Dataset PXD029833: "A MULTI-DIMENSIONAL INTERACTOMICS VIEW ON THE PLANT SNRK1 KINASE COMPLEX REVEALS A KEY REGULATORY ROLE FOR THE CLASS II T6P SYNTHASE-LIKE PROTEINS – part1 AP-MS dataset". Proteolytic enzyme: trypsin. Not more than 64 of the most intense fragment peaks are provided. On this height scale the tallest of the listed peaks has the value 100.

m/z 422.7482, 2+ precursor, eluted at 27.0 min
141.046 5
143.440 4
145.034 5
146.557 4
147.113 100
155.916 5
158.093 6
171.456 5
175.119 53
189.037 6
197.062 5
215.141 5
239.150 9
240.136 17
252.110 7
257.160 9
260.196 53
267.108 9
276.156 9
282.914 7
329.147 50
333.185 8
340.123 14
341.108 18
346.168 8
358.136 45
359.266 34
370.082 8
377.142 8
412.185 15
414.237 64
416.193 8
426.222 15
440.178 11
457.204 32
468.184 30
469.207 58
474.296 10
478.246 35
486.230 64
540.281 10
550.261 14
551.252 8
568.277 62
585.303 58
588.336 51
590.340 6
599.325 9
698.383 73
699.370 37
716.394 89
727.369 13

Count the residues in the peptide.
7 amino acid residues.

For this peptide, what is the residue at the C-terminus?
Lysine, written K.

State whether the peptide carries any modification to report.
No modifications to list.

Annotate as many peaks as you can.
y1 +K at 147.113; y2 +L at 260.196; y3 +V at 359.266; y4 +D at 474.296; y5 +N at 588.336; y6 +Q at 716.394; b2 +KQ at 257.160; b4 +ND at 486.230; b5 +V at 585.303; b6 +L at 698.383; y6-17 at 699.370; b2-18 at 239.150; b2-17 at 240.136; b4-17 at 469.207; b5-17 at 568.277; prec-17(2+) at 414.237; int NDV at 329.147; int QND at 358.136; int QNDV at 457.204

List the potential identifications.
KQNDVLK
Reliability: firm
Next best: none

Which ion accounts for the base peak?
Peak m/z 147.113 -> y1: the last residue (K), charge 1+.

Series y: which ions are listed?
y1, y2, y3, y4, y5 and y6.